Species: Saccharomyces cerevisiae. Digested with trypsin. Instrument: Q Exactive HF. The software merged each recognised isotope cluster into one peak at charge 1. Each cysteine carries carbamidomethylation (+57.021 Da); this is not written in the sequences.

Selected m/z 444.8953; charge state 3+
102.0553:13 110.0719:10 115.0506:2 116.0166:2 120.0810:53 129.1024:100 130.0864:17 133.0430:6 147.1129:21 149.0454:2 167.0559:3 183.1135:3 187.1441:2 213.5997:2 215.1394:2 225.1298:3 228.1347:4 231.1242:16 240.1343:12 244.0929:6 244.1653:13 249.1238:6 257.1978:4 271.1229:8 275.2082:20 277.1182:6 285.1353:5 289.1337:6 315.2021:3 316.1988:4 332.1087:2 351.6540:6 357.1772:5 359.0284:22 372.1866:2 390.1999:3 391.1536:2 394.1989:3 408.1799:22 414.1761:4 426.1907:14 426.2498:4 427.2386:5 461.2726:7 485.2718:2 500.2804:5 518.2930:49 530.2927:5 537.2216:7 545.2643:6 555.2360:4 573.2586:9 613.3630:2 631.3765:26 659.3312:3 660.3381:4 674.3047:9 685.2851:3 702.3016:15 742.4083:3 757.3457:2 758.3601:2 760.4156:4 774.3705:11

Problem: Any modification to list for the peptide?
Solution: None to report.

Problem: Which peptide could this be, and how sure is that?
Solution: CKHFELGGEKK
Posterior probability: 0.99
Runners-up: none

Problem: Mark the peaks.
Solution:
y1 147.1129
y2 275.2082
y4 461.2726
y5 518.2930
y6 631.3765
y7 760.4156
b2 289.1337
b3 426.1907
b3^2+ 213.5997
b4 573.2586
b5 702.3016
b5^2+ 351.6540
y1-H2O 129.1024
y1-NH3 130.0864
y2-H2O 257.1978
y5-H2O 500.2804
y6-H2O 613.3630
y7-H2O 742.4083
b2-H2O 271.1229
b3-H2O 408.1799
a1 133.0430
a4 545.2643
a5 674.3047
int(GG) 115.0506
int(LGG) 228.1347
int(GGE) 244.0929
int(FE-CO) 249.1238
int(FE) 277.1182
int(HF) 285.1353
int(ELGG) 357.1772
int(GGEK) 372.1866
int(FEL) 390.1999
int(HFE) 414.1761
E immonium 102.0553
H immonium 110.0719
F immonium 120.0810

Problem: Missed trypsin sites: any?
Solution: No cut occurred after K2 and K10, so the count is 2.